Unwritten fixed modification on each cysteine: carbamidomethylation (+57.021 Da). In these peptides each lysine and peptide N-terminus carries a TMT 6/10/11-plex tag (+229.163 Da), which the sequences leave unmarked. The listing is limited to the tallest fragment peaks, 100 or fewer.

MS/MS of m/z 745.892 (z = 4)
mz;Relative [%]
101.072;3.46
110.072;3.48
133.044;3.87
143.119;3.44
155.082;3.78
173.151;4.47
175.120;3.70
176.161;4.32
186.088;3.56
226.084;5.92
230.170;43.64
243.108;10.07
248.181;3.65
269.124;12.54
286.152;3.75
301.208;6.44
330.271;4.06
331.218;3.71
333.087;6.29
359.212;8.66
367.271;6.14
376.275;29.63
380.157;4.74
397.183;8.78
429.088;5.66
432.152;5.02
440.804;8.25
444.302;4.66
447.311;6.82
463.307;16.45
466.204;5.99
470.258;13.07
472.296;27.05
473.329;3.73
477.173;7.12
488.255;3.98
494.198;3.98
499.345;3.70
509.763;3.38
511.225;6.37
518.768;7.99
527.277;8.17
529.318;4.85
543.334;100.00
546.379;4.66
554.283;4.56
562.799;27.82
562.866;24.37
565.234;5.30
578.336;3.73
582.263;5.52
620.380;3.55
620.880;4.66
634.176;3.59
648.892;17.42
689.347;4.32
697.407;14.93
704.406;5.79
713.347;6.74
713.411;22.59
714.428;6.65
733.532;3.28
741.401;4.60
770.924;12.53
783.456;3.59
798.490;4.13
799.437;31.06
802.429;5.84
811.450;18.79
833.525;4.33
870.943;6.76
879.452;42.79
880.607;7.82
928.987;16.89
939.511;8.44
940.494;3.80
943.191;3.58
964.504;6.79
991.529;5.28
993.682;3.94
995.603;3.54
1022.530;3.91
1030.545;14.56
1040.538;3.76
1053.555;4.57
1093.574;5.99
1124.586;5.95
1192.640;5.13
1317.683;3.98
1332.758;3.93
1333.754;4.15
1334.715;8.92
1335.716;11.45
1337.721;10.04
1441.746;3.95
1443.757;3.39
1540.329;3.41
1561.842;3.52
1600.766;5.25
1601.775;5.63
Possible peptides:
- EIAPGNQNAVCGDEGDMIFKK - near certain
Elemental formula: C120[13C]12H213N30[15N]3O40S2
Explained intensity: 62%
Cleavages seen: 19 of 20
Taxon: Rattus norvegicus
Peak annotations:
101.072  imm Q
133.044  imm C(cam)
155.082  internal PG
186.088  internal NA
230.170  intact tag
243.108  internal NQ
269.124  internal PGN
331.218  a1
333.087  internal CGD
359.212  b1
367.271  y2²⁺
376.275  y1
397.183  internal PGNQ
432.152  internal VCGD
440.804  y3²⁺
444.302  a2
472.296  b2
511.225  internal PGNQN
543.334  b3
562.866  y5²⁺
582.263  internal PGNQNA
620.380  y6²⁺
620.880  y6²⁺ M+1
648.892  y7²⁺
697.407  b5
704.406  y8-H2O²⁺
713.411  y8²⁺
733.532  y2
770.924  y9²⁺
783.456  a6
799.437  y10²⁺
811.450  b6
870.943  y11-NH3²⁺
879.452  y11²⁺
880.607  y3
928.987  y12²⁺
939.511  b7
964.504  y13²⁺
993.682  y4
1053.555  b8
1124.586  b9

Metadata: This sample is of Rattus norvegicus origin. Experimental condition: strain: INS-1E; material: cell lysate; medium: Krebs-Ringer bicarbonate HEPES buffer; multiplexed conditions: high glucose 16.7 mM and low glucose 2.5 mM at 5, 30 and 60 min. Enzymatic digestion was performed using trypsin. Acquisition instrument: LTQ Orbitrap Elite.